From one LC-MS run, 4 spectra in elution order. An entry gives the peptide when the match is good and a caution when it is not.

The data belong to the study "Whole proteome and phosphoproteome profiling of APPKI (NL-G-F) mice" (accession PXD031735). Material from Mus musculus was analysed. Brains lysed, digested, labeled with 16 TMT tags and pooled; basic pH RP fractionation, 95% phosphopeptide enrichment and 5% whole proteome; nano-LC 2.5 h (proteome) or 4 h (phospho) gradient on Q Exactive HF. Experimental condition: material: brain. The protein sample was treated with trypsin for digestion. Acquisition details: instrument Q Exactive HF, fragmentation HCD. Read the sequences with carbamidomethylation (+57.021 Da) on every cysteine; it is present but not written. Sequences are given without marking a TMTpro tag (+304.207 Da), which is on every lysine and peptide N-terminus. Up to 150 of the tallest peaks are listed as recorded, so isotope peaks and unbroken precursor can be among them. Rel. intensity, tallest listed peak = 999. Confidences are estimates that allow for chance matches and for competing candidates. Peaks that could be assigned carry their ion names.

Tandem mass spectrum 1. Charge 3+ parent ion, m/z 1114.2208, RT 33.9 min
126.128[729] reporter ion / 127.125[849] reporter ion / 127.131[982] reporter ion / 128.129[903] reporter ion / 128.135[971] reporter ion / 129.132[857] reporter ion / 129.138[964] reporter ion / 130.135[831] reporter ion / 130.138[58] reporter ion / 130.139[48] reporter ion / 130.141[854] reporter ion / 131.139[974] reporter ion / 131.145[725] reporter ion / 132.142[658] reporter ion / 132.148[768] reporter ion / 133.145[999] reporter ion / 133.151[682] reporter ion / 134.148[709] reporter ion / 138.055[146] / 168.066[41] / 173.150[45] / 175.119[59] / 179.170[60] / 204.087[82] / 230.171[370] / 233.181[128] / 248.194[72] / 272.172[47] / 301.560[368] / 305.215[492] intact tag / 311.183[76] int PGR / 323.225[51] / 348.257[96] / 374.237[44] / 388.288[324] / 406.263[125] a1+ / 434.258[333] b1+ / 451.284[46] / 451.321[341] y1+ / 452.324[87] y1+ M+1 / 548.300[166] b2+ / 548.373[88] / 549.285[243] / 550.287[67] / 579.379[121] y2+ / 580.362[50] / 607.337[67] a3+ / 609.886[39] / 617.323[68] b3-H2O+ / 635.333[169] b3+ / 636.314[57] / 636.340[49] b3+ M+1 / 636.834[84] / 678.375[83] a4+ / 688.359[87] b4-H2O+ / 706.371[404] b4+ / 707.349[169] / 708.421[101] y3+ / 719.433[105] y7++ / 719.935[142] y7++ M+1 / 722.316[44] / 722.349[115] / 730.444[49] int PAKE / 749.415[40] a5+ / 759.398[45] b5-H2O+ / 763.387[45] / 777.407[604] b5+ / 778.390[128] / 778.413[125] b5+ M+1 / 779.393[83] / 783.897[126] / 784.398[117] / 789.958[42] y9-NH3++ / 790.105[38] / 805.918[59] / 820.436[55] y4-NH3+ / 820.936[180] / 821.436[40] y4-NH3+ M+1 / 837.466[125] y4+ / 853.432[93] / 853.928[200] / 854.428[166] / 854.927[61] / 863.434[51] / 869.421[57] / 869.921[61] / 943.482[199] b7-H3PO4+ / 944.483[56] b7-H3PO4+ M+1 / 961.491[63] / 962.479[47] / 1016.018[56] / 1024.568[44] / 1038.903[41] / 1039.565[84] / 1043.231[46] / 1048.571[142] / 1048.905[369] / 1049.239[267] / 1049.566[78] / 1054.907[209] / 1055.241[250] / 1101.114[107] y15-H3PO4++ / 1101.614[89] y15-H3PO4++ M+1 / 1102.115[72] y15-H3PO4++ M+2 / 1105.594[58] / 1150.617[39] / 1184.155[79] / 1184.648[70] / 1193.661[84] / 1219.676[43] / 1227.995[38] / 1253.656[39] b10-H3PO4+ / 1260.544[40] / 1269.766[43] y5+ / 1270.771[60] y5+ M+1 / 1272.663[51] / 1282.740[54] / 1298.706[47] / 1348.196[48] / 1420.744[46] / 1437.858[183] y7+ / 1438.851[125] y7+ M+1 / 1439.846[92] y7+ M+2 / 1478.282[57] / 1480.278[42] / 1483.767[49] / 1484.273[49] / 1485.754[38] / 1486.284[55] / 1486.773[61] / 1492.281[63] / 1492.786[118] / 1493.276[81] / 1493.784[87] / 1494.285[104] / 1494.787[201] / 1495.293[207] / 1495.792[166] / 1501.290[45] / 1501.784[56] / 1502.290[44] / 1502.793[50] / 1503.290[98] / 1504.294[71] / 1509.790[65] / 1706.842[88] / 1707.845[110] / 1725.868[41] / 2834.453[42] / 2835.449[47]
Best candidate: ENSAAPS[Phospho]PGRPQ[Deamidated]S[Phospho]ASPAKEEQK picked at isotope +1 - 0.80

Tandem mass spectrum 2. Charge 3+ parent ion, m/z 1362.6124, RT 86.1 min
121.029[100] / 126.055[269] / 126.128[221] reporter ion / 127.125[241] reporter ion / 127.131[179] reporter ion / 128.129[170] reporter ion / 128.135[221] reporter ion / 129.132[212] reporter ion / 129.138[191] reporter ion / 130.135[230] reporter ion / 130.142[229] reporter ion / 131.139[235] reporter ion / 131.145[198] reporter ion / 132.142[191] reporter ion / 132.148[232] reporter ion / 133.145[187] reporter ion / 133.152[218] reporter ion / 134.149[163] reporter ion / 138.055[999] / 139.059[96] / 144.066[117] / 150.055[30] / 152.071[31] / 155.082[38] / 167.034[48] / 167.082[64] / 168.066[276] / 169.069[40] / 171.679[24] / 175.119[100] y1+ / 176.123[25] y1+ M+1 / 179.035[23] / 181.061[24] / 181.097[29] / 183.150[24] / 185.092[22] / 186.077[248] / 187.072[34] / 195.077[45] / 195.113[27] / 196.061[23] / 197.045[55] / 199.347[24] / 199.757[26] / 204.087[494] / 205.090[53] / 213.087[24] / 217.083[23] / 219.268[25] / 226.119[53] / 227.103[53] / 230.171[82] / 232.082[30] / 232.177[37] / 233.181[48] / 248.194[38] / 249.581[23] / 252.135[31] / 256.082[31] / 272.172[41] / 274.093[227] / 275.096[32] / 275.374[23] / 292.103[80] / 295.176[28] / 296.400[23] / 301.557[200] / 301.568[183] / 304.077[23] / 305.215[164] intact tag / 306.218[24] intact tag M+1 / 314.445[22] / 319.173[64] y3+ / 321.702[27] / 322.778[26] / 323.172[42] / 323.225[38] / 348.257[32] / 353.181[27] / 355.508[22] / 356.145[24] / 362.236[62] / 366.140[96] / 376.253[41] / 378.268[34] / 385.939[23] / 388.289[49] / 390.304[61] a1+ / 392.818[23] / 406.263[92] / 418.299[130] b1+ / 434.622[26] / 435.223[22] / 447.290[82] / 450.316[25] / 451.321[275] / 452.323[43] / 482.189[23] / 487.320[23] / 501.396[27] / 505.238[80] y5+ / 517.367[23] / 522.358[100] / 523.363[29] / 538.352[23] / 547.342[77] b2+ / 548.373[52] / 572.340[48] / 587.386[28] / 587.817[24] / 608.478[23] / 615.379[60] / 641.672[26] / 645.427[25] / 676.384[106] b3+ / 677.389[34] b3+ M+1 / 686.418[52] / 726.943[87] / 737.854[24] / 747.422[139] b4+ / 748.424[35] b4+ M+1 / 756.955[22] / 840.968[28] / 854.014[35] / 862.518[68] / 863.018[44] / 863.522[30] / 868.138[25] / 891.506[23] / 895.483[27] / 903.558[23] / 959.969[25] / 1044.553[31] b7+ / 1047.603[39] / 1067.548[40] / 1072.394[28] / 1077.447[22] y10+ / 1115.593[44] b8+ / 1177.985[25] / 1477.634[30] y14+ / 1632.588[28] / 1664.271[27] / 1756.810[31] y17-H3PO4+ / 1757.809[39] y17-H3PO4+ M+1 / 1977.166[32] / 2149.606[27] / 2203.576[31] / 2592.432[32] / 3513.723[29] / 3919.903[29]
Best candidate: IEEAPEAAPQPSQARPSS[Phospho]PIS[Phospho]LSAEEENAEGEGSR picked at isotope +1 - 0.25; or IEEAPEAAPQPSQARPS[Phospho]S[Phospho]PISLSAEEENAEGEGSR picked at isotope +1 - 0.15; or IEEAPEAAPQPS[Phospho]QARPSS[Phospho]PISLSAEEENAEGEGSR picked at isotope +1 - 0.15; or IEEAPEAAPQPSQARPS[Phospho]SPIS[Phospho]LSAEEENAEGEGSR picked at isotope +1 - 0.05
Same sequence; the site is what is uncertain.

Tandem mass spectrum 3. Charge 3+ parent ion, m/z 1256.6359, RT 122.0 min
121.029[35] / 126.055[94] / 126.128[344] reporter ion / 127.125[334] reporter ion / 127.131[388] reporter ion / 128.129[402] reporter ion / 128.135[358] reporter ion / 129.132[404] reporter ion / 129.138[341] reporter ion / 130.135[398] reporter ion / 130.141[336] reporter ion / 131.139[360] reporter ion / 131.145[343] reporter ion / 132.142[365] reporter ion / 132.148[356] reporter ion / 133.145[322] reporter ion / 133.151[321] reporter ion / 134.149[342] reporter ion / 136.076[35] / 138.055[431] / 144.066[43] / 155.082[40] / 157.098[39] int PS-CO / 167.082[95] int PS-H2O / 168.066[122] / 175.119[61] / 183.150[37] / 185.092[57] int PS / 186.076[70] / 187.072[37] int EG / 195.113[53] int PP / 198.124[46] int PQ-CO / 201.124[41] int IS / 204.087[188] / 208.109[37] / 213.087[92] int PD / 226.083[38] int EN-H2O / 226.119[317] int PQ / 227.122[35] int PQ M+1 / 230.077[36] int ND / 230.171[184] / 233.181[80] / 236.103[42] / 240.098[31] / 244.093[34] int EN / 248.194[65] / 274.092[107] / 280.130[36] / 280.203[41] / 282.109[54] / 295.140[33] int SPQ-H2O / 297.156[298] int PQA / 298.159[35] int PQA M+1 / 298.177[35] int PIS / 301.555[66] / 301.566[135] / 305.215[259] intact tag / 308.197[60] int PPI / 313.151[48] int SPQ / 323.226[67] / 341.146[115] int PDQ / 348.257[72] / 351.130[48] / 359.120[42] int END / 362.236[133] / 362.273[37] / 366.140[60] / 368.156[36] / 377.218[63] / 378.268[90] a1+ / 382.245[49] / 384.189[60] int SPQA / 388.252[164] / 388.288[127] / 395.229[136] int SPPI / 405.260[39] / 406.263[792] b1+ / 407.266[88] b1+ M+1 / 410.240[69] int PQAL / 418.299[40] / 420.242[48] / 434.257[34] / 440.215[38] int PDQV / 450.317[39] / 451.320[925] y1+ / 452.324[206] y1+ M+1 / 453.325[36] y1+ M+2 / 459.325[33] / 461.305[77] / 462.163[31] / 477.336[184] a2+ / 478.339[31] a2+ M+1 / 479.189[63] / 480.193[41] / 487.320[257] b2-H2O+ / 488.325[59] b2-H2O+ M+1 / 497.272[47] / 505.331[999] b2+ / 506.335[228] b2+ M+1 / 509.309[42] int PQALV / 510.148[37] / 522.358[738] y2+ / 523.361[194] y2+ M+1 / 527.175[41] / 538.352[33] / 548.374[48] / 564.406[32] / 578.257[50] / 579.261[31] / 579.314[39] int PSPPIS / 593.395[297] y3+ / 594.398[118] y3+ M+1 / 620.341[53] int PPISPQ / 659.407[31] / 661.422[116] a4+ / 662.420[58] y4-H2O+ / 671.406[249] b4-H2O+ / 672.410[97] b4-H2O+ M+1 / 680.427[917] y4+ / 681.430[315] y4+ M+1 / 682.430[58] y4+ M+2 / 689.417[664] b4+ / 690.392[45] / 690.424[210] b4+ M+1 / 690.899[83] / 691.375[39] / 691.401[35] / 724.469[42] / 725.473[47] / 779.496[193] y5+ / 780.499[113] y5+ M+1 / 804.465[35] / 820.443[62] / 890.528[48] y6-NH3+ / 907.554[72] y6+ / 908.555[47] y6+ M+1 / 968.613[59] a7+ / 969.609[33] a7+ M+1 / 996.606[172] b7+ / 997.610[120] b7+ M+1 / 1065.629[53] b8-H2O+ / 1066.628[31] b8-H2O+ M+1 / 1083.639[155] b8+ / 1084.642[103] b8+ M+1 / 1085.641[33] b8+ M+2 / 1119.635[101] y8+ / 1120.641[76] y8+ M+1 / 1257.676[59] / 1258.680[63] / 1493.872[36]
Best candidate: TVPSPPISPQALVEGENDEQSS[Phospho]PDQVSAAK picked at isotope +2 - 0.70; or TVPSPPISPQALVEGENDEQS[Phospho]SPDQVSAAK picked at isotope +2 - 0.20
Same sequence; the site is what is uncertain.
Protein's organism: Mus musculus

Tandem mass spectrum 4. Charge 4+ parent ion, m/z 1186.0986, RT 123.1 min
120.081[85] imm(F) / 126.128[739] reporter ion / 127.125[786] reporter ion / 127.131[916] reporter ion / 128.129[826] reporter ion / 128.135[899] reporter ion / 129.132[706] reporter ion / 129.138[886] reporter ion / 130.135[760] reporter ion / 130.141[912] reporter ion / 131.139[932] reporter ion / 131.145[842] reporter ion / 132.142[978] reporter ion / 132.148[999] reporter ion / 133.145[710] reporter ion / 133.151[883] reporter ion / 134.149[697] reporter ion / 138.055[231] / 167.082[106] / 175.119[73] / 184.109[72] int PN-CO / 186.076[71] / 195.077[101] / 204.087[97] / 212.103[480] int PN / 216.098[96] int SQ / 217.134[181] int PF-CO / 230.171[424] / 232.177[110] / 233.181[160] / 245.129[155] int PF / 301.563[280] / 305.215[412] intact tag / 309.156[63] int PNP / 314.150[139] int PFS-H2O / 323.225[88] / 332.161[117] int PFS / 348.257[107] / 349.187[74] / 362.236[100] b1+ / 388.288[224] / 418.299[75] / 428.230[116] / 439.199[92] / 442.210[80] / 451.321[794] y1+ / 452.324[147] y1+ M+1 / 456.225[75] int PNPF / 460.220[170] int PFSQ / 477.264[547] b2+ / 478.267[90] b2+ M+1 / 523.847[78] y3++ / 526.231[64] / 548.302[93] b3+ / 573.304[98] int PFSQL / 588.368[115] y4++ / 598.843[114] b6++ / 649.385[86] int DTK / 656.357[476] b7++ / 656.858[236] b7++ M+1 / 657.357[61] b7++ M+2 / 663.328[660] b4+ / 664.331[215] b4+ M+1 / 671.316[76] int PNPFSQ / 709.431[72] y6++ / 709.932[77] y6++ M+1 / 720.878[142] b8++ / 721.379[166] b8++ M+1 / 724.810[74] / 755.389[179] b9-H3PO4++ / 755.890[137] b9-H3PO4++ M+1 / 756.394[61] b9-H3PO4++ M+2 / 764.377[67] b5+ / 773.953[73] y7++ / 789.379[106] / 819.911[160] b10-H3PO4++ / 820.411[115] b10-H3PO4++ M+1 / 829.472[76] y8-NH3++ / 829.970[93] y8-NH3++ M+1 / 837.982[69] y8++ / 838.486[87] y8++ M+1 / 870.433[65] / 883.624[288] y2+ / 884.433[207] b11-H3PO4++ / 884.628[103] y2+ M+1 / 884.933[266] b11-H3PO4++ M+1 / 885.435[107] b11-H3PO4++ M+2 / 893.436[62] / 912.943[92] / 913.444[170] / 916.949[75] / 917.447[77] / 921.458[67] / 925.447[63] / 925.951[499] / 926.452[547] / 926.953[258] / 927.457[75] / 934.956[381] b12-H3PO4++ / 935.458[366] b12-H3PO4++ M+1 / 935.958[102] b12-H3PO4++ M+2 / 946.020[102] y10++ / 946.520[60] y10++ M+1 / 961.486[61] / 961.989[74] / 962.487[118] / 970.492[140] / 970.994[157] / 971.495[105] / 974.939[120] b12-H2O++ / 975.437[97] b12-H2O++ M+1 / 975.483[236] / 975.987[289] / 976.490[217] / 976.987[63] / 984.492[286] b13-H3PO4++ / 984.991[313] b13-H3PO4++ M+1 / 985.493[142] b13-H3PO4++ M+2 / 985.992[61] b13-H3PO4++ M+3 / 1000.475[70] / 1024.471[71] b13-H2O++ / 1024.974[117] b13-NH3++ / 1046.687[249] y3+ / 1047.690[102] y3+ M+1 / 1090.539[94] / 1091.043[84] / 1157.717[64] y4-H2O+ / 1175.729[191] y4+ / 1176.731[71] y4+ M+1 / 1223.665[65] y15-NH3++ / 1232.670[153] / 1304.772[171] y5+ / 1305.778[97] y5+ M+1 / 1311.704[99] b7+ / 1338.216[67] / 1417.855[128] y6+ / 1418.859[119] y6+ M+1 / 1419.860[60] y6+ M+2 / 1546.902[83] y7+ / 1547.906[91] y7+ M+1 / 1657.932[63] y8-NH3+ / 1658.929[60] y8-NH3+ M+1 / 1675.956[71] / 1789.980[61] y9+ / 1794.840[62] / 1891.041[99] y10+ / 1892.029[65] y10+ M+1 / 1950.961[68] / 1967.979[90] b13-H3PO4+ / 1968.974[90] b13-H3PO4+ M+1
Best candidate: GDADTKDES[Phospho]EETVPNPFSQLTDQELEEYKK picked at isotope +2 - 0.95
Bonds covered: 18 of 29 | Protein's organism: Mus musculus